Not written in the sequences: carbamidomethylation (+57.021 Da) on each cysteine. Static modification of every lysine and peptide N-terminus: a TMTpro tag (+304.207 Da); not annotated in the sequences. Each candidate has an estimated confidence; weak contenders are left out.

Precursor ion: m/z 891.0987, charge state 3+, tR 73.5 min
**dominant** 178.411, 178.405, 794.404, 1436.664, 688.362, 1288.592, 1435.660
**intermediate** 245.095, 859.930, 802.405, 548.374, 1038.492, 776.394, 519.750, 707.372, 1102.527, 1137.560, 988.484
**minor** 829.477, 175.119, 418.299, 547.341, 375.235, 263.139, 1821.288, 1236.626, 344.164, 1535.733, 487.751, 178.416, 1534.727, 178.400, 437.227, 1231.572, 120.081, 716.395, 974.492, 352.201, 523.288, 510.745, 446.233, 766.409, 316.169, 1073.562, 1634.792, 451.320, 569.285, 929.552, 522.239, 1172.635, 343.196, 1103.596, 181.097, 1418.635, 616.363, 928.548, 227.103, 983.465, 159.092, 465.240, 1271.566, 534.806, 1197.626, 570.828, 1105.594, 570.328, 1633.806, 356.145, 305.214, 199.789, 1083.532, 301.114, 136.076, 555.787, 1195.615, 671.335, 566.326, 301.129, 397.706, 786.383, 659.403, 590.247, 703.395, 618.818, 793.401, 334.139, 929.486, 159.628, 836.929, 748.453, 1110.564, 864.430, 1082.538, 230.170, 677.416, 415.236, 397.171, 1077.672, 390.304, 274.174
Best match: LECSPM(ox)VVFGENWNPSETVR
Confidence: near certain, 99%
Calculated mass: 2670.2743 Da; Error: +0.0 ppm; Matched intensity: 46%; Cleavages seen: 15 of 19; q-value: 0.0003; Protein: N-lysine methyltransferase SMYD2 (SMYD2, Q9NRG4); Residues: 88-107; Order taken from the database: P5-M6, P15-E17, T18-V19
Annotated peaks: 120.081 -> imm. F | 159.092 -> imm. W | 175.119 -> y1 | 301.114 -> int. GEN | 305.214 -> tag ion | 334.139 -> int. FGE | 344.164 -> int. PM(ox)V | 375.235 -> y3 | 390.304 -> a1 | 418.299 -> b1 | 547.341 -> b2 | 671.335 -> y6-NH3 | 688.362 -> y6 | 707.372 -> b3 | 766.409 -> a4 | 776.394 -> b4-H2O | 794.404 -> b4 | 802.405 -> y7 | 974.492 -> b6-CH4SO | 988.484 -> y8 | 1038.492 -> b6 | 1073.562 -> b7-CH4SO | 1102.527 -> y9 | 1137.560 -> b7 | 1172.635 -> b8-CH4SO | 1231.572 -> y10 | 1236.626 -> b8 | 1271.566 -> y11-NH3 | 1288.592 -> y11 | 1418.635 -> y12-NH3 | 1435.660 -> y12 | 1436.664 -> y12 isotope | 1534.727 -> y13 | 1535.733 -> y13 isotope | 1633.806 -> y14

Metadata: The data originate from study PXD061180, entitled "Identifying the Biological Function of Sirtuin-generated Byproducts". Organism: Homo sapiens. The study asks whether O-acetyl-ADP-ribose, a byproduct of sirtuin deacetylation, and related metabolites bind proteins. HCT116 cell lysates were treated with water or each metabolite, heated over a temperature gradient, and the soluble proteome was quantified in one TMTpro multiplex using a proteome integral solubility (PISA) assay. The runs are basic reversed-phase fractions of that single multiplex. Digestion of the proteins employed trypsin. Instrument = Orbitrap Fusion Lumos; fragmentation = HCD.